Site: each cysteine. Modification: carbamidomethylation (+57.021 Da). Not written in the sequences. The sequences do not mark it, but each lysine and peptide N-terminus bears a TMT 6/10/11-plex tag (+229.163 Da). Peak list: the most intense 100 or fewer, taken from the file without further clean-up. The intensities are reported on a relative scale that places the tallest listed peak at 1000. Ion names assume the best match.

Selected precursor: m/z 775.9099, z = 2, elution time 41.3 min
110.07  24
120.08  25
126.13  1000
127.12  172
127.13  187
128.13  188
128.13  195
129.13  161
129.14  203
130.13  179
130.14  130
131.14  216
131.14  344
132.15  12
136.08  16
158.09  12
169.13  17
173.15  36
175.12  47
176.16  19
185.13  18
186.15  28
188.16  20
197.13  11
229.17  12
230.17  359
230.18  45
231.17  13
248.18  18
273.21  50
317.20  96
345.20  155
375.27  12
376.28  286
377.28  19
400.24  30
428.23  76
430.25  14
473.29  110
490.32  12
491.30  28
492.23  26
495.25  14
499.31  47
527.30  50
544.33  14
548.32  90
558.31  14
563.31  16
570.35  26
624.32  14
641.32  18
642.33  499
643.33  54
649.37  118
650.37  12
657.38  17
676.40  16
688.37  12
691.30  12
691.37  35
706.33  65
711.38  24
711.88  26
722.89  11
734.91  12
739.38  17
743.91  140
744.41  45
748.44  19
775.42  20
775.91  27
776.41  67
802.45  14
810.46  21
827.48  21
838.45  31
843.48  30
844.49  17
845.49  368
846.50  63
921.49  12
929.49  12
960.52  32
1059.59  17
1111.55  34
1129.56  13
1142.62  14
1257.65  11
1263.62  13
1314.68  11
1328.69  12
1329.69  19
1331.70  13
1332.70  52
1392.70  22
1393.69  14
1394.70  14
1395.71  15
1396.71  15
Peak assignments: 126.13: reporter, 127.12: reporter, 127.13: reporter, 128.13: reporter, 128.13: reporter, 129.13: reporter, 129.14: reporter, 130.13: reporter, 130.14: reporter, 131.14: reporter, 131.14: reporter, 132.15: reporter isotope, 230.17: cleaved tag, 231.17: cleaved tag isotope, 317.20: a1, 345.20: b1, 376.28: y1, 377.28: y1 isotope, 428.23: b2-CH4SO, 473.29: y2-H2O, 491.30: y2, 492.23: b2, 527.30: b3-CH4SO, 548.32: y3, 563.31: a3, 642.33: b4-CH4SO, 643.33: b4-CH4SO isotope, 649.37: y4, 650.37: y4 isotope, 706.33: b4, 739.38: b5-CH4SO, 743.91: precursor-CH4SO++, 744.41: precursor-CH4SO++ isotope, 748.44: y5, 775.91: precursor++, 827.48: y6-H2O, 838.45: b6-CH4SO, 845.49: y6, 846.50: y6 isotope, 960.52: y7, 1059.59: y8, 1111.55: b9-CH4SO, 1142.62: y9-CH4SO
Proposed sequence: DM[+15.9949]VDPVTGDK
Certainty: 0.99
PTMs: oxidation on M2 | Precursor error: -0.7 ppm | Share of listed intensity explained: 83% | Cleavages seen: 9 of 9 | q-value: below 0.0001 | Source protein: Nitric oxide synthase-interacting protein (NOSIP, Q9Y314) | Position in protein: 258-267 | Species: Homo sapiens | Precursor neutral mass: 1549.805 Da | Order taken from the database: none

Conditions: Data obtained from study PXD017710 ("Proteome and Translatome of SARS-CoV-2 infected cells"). The sample was sourced from Homo sapiens. Sample details: run type: fraction series; material: cells; fraction: 2. Protease used: trypsin. MS/MS on Q Exactive HF, fragmentation by HCD.